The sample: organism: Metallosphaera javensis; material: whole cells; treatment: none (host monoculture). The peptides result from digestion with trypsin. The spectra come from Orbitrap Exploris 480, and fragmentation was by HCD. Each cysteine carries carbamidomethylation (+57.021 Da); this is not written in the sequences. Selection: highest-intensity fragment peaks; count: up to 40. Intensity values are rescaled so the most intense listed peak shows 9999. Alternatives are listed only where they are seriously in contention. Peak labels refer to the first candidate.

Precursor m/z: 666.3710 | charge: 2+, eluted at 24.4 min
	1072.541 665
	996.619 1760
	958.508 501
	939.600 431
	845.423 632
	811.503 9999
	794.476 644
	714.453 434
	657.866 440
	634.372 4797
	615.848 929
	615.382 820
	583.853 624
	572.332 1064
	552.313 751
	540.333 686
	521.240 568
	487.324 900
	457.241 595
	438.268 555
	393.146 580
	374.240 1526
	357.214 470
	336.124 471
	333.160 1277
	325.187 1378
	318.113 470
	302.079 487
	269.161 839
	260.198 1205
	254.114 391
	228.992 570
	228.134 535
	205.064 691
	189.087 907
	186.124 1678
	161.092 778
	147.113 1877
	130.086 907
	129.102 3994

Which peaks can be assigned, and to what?
129.102 (y1-H2O), 130.086 (y1-NH3), 147.113 (y1), 161.092 (a2), 186.124 (int. GK), 189.087 (b2), 205.064 (int. M(ox)G), 228.134 (int. VQ), 260.198 (y2), 318.113 (b3-H2O), 325.187 (int. PVQ), 333.160 (int. M(ox)GK), 336.124 (b3), 357.214 (y3-NH3), 374.240 (y3), 393.146 (b4), 457.241 (b5-CH4SO), 487.324 (y4), 521.240 (b5), 540.333 (y10-CH4SO^2+), 552.313 (int. PVQIN), 572.332 (y10^2+), 583.853 (y11-CH4SO^2+), 615.382 (y5), 615.848 (y11^2+), 634.372 (precursor-CH4SO^2+), 657.866 (precursor-NH3^2+), 714.453 (y6), 794.476 (y7-NH3), 811.503 (y7), 845.423 (b8), 939.600 (y8), 958.508 (b9), 996.619 (y9), 1072.541 (b10)

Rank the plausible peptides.
TSM(ox)GKPVQINLK
How sure: 99%

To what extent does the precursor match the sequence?
theoretical_mz=666.3712; error=-0.3 ppm.

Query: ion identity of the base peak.
The ion observed at m/z 811.503 is y7. It represents the last 7 residues (PVQINLK), charge 1+.